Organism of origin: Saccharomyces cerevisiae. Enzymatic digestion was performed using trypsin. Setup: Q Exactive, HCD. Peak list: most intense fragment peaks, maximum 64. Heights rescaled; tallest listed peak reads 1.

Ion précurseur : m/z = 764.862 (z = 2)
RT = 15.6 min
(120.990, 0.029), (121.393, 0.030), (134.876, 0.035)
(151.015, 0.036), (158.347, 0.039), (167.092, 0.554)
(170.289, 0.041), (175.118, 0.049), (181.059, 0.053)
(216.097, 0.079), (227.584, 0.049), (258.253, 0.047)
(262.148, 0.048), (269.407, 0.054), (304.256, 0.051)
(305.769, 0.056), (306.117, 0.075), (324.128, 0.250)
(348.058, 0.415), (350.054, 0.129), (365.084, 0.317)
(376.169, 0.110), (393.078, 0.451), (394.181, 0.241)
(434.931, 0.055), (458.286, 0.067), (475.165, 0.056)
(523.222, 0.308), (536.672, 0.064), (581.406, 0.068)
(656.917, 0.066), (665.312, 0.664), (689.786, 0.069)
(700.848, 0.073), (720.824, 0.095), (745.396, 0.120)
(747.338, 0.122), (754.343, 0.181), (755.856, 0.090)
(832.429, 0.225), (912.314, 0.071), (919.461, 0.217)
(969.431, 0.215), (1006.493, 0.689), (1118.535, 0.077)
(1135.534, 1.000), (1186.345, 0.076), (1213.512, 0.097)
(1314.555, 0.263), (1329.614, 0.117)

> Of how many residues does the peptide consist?
A total of 13 residues.

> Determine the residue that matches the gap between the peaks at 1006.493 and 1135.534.
The match is glutamate (E): gap 129.041, residue mass 129.043.

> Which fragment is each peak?
y1 +R 175.12, y6 745.40, y7 +S 832.43, y8 +S 919.46, y9 +S 1006.49, y10 +E 1135.53, y11 +H(cam) 1329.61, y11++ 665.31, b3 +AQH(cam) 394.18, b4 +E 523.22, y12-NH3++ 720.82, b3-H2O 376.17, precursor-H2O++ 755.86, internal-H(cam)E-H2O 306.12, internal-H(cam)E 324.13

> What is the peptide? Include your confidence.
AQH(cam)ESSSPVLC(cam)TR (90%)

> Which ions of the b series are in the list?
b3 and b4.

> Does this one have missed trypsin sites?
No missed sites.

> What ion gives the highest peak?
You are looking at y10 at m/z 1135.534, which corresponds to the last 10 residues (ESSSPVLCTR), charge 1+.

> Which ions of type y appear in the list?
y1, y6, y7, y8, y9, y10 and y11.